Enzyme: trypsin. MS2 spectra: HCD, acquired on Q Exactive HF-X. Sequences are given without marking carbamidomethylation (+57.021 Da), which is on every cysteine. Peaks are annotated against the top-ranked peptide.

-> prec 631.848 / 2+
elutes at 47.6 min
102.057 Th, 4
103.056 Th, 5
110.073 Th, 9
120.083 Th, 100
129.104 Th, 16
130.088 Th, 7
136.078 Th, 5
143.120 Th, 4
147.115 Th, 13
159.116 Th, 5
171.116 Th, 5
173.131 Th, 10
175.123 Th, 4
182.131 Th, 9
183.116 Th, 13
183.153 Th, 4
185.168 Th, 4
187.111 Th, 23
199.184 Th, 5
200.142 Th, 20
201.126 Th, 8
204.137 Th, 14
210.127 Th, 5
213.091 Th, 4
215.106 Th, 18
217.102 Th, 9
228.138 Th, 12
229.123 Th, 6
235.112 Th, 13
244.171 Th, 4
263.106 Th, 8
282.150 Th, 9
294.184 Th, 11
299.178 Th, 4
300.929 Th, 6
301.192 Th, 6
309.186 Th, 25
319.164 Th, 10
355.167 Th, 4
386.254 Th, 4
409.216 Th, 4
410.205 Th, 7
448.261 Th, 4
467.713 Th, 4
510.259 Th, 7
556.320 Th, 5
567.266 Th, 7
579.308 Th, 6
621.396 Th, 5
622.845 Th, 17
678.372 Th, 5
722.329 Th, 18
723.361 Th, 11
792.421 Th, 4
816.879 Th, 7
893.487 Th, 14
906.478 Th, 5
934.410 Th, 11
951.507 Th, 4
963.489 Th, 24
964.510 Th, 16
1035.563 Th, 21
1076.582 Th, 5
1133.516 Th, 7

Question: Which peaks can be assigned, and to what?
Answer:
- y1, 147.115
- y2, 294.184
- y4, 510.259
- y6, 723.361
- y8, 893.487
- y9, 964.510
- y10, 1035.563
- b2, 228.138
- b3, 299.178
- y1-H2O, 129.104
- y1-NH3, 130.088
- b2-H2O, 210.127
- b3-NH3, 282.150
- b5-H2O, 409.216
- b5-NH3, 410.205
- b10-H2O, 951.507
- a2, 200.142
- p-H2O²⁺, 622.845
- int VA-CO, 143.120
- int VA, 171.116
- int VT-CO, 173.131
- int VT-H2O, 183.116
- int VT, 201.126
- int DF-CO, 235.112
- int DF, 263.106
- imm. F, 120.083

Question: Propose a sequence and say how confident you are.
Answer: QVAAGLNVTDFK [confident]
Probably mixed in: VSIGNNVMFGPK [z=2] - b2 187.111, y2 244.171, y3 301.192, y4 448.261, y6 678.372, y7 792.421, y9 963.489